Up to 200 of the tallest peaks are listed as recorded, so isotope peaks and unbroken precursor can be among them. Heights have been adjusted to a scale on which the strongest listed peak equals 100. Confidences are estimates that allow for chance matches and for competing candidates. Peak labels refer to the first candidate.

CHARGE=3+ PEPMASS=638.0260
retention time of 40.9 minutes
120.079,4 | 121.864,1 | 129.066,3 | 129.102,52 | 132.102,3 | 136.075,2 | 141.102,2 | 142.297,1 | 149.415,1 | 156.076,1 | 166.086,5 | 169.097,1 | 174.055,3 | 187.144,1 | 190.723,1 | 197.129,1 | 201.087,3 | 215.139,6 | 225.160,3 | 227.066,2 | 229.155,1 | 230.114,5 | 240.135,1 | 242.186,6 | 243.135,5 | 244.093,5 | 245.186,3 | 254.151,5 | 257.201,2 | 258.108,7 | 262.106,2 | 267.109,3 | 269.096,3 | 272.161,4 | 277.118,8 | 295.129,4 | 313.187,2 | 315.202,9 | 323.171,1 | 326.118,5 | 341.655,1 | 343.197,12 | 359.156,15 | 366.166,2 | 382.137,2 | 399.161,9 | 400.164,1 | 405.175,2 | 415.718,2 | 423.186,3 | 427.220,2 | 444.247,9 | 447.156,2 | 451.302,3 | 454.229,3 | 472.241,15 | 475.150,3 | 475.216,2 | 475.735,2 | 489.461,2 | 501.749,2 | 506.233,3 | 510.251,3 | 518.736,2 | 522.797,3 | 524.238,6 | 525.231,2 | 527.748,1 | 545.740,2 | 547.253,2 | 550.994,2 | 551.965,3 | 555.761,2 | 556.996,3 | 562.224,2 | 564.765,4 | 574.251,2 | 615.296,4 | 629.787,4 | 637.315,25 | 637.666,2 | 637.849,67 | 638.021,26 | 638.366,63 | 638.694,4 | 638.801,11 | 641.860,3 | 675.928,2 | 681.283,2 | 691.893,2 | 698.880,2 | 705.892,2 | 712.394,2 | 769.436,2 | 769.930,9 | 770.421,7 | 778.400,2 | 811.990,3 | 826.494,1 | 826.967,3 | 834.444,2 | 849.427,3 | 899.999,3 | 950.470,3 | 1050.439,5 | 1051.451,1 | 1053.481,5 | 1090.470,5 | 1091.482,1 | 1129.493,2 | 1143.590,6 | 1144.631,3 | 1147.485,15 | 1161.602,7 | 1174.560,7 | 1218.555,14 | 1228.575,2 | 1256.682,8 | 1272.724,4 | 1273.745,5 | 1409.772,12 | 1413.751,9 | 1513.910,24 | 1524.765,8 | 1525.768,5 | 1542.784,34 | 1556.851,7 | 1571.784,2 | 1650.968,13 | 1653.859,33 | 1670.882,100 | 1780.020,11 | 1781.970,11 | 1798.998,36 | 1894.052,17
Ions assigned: y2 at 262.11, y3 at 399.16, y4 at 562.22, y11 at 1413.75, y12 at 1542.78, y13 at 1670.88, y14 at 1799.00, y14(2+) at 900.00, b2 at 242.19, b11(2+) at 675.93, b12 at 1513.91, b13 at 1650.97, b14 at 1780.02, y2-H2O at 244.09, y3-NH3 at 382.14, y12-H2O at 1524.77, y13-NH3 at 1653.86, y14-NH3 at 1781.97, b2-NH3 at 225.16, internal EI-CO at 215.14, internal EI at 243.14, internal HE at 267.11, imm(Y) at 136.08, y3 isotope at 400.16, y12-H2O isotope at 1525.77
Likeliest peptide: LKKEIEILRNLYHEN (prob. 0.99)
Modifications: none; Calculated mass: 1911.0578 Da; Precursor error: -0.8 ppm; Intensity explained: 34%; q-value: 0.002; Protein's organism: Homo sapiens; Precursor neutral mass: 1911.056 Da

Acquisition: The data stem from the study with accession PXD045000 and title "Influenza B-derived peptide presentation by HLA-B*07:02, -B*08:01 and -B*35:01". Derived from Homo sapiens. Experimental condition: strain: C1R.B*07:02; material: B-lymphoblastoid cells; genotype: transfected with HLA-B*07:02; treatment: uninfected; extract: HLA class I peptides immunopurified with W6/32 antibody; fraction: pool 3. No protease was used to prepare these peptides. Data were collected on Q Exactive.